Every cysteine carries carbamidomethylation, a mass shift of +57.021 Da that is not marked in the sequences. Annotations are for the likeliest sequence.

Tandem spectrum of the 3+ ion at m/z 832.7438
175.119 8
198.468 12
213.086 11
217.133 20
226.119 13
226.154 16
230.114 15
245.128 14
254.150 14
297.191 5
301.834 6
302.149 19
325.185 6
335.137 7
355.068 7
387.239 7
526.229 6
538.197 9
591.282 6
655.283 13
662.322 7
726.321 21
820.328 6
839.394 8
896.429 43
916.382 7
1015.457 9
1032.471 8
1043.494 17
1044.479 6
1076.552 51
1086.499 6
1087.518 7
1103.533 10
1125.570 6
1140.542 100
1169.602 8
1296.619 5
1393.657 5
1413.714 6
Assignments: y1 = 175.119, y5 = 655.283, y6 = 726.321, y7 = 839.394, y8 = 896.429, y9 = 1043.494, y10 = 1140.542, y12 = 1296.619, b3 = 335.137, b7 = 820.328, b9 = 1032.471, b10 = 1103.533, y5-CH4SO = 591.282, y6-CH4SO = 662.322, y10-CH4SO = 1076.552, b8-NH3 = 916.382, b9-NH3 = 1015.457, b10-NH3 = 1086.499, int(PF-CO) = 217.133, int(APG) = 226.119, int(PF) = 245.128, int(PGV) = 254.150, int(PFG) = 302.149, int(VAPG) = 325.185
Putative peptide: NGYGNQWLVAPGVPFGLAFM(+15.99)GER
Match probability: 0.99
Modifications: oxidation on M20 | Molecular formula: C115H166N30O31S | Precursor error: +1.6 ppm | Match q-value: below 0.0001 | From protein: Amidase domain-containing protein (SMACR_00502, A0A8S9A442) | Protein's organism: Sordaria macrospora | Neutral mass: 2495.210 Da | Residues whose order the peaks leave open: N1-Y3, G4-W7, L8-V9, G12-V13, F19-E22

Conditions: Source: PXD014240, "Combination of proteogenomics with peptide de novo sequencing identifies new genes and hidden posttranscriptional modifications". The sample derives from Sordaria macrospora. Recorded for this sample: strain: R19027 (wild type); genotype: wild type; genome: PRJNA391581; material: mycelium; time: 7 days; medium: BMM liquid medium; method: trypsin digestion, pH 8. The protease here was trypsin.